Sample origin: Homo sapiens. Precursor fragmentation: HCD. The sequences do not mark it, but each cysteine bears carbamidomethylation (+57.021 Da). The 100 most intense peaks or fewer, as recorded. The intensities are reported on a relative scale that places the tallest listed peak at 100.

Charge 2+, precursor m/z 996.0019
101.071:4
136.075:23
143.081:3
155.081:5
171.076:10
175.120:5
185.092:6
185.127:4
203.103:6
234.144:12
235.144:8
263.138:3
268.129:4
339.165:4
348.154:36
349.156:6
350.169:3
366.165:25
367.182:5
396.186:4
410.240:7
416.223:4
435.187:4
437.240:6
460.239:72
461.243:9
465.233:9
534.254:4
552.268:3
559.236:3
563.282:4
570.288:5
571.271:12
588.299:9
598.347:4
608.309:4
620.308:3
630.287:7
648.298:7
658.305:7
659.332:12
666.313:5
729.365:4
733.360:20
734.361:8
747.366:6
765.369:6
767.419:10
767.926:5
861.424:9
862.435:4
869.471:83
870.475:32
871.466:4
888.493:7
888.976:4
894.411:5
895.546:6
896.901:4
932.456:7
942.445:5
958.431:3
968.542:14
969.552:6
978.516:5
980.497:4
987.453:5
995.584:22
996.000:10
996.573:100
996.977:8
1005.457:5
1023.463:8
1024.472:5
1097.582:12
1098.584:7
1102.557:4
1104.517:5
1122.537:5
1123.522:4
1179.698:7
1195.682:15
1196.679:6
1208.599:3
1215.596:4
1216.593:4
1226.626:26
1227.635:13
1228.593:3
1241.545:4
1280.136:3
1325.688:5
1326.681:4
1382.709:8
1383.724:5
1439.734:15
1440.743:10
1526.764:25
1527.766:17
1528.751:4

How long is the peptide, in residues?
19 residues.

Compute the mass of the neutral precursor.
Taking the proton mass 1.00728 off the m/z and then multiplying by 2 gives 1989.989 Da.

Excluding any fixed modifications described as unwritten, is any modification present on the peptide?
The answer is no.

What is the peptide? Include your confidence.
TTYVSGGVEEVPLAQPESK
Match confidence: 99%

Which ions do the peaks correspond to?
101.07 (Imm-Q), 136.08 (Imm-Y), 185.09 (b2-H2O+), 185.13 (int. LA), 203.10 (b2+), 234.14 (y2+), 235.14 (int. YV-CO), 263.14 (int. YV), 348.15 (b3-H2O+), 349.16 (b3-H2O+ 13C), 350.17 (int. YVS), 366.17 (b3+), 410.24 (int. PLAQ), 437.24 (a4+), 460.24 (y4+), 461.24 (y4+ 13C), 465.23 (b4+), 534.25 (b5-H2O+), 552.27 (b5+), 570.29 (y5-H2O+), 571.27 (y5-NH3+), 588.30 (y5+), 648.30 (b7-H2O+), 659.33 (y6+), 666.31 (b7+), 747.37 (b8-H2O+), 765.37 (b8+), 869.47 (y8+), 870.48 (y8+ 13C), 894.41 (b9+), 968.54 (y9+), 969.55 (y9+ 13C), 996.00 (parent++), 1005.46 (b10-H2O+), 1023.46 (b10+), 1024.47 (b10+ 13C), 1097.58 (y10+), 1098.58 (y10+ 13C), 1104.52 (b11-H2O+), 1122.54 (b11+), 1208.60 (y11-H2O+), 1226.63 (y11+), 1227.64 (y11+ 13C), 1325.69 (y12+), 1326.68 (y12+ 13C), 1382.71 (y13+), 1383.72 (y13+ 13C), 1439.73 (y14+), 1440.74 (y14+ 13C), 1526.76 (y15+), 1527.77 (y15+ 13C)

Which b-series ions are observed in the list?
b2, b3, b4, b5, b7, b8, b9, b10 and b11.

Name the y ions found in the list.
y2, y4, y5, y6, y8, y9, y10, y11, y12, y13, y14 and y15.

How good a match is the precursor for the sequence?
Since the calculated m/z is 996.0020, the error works out to -0.1 ppm.